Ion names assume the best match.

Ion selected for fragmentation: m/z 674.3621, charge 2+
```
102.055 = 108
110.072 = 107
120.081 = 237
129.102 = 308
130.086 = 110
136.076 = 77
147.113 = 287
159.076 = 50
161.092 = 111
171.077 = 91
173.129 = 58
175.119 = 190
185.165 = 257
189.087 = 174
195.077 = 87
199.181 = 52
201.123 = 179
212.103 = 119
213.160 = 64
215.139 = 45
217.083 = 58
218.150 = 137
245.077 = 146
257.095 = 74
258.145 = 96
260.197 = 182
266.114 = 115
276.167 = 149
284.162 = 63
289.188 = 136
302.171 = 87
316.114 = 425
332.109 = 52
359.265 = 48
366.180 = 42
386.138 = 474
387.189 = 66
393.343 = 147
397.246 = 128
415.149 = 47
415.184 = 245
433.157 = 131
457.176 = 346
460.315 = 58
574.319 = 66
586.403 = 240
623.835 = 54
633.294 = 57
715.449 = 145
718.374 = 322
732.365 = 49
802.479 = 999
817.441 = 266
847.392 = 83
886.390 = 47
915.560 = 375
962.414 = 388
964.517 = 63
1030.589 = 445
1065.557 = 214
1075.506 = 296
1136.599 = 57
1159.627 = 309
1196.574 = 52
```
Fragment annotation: {"175.12": "y1", "586.40": "y5", "715.45": "y6", "802.48": "y7", "915.56": "y8", "1030.59": "y9", "1159.63": "y10", "623.84": "y11 2+", "189.09": "b2", "433.16": "b4", "171.08": "b2-H2O", "415.15": "b4-H2O", "161.09": "a2", "332.11": "int SED", "387.19": "int LSEG", "102.06": "imm E"}
Interpretation: TSEDLSEGLLKR
Estimated confidence: 99%
Calculated monoisotopic mass: 1346.7042 Da | Precursor error: +4.1 ppm | Bonds covered: 8 of 11 | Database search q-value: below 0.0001 | Precursor neutral mass: 1346.710 Da | Residues whose order the peaks leave open: G8-K11

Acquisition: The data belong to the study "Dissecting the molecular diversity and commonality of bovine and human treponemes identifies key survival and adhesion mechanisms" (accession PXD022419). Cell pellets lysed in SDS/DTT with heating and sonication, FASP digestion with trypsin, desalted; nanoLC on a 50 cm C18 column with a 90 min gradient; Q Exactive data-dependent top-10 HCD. Conditions of this sample: organism: Treponema phagedenis; material: cell pellet. Cleaved with trypsin. MS instrument: Q Exactive.